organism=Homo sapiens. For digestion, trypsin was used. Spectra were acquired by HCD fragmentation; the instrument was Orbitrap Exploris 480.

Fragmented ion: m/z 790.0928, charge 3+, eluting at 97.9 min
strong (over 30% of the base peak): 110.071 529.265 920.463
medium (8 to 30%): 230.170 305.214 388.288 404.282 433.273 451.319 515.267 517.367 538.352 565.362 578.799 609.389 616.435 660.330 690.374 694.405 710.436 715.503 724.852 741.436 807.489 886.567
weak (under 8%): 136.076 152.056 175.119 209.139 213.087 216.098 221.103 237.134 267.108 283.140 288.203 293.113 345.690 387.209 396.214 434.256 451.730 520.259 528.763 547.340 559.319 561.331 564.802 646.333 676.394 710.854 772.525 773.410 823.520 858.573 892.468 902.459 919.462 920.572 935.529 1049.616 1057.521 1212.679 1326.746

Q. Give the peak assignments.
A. 451.319 -> y1 +K[TMTpro], 565.362 -> y2 +N, 694.405 -> y3 +E, 807.489 -> y4 +L, 920.572 -> y5 +L, 1049.616 -> y6 +E, 1212.679 -> y7 +Y, 433.273 -> b1 +[TMTpro]-Q, 561.331 -> b2 +Q, 690.374 -> b3 +E, 920.463 -> b5 +TE, 1057.521 -> b6 +H, 529.265 -> b6^2, 578.799 -> b7^2 +V, 660.330 -> b8^2 +Y, 724.852 -> b9^2 +E, 902.459 -> b12^2 +LLE, 676.394 -> y3-H2O, 773.410 -> b4-H2O, 520.259 -> b6-H2O^2, 892.468 -> a5, 209.139 -> int HV-CO, 237.134 -> int HV, 267.108 -> int EH, 293.113 -> int YE, 110.071 -> imm. H, 136.076 -> imm. Y, 305.214 -> intact tag

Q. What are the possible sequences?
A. [TMTpro]-QQETEHVYELLENK[TMTpro] [99%]
Likely also present: [TMTpro]-VIVVGNPANTNC[Carbamidomethyl]LTASK[TMTpro] (3+), giving 517.367 -> b2, 538.352 -> y2, 609.389 -> y3, 616.435 -> b3, 710.436 -> y4, 715.503 -> b4, 772.525 -> b5, 823.520 -> y5, 886.567 -> b6